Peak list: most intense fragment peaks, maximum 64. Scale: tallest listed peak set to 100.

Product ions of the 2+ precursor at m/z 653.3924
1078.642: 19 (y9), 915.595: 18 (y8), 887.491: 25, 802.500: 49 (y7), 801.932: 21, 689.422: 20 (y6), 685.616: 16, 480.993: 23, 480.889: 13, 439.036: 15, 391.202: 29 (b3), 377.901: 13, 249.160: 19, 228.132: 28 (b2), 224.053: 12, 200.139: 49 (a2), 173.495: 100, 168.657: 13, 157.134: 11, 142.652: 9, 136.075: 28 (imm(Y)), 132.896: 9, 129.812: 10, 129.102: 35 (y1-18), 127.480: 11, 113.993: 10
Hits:
- NLYIISVK[Carboxymethyl]GIK | long shot, 35%
Precursor neutral mass: 1304.770 Da

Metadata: Origin (species): Homo sapiens. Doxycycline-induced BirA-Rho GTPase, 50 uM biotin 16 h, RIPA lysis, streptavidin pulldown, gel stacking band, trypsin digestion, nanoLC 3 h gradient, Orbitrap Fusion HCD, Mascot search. Sample conditions: material: immortalized podocytes, streptavidin pulldown. The proteins were cleaved with trypsin. Instrument: Orbitrap Fusion.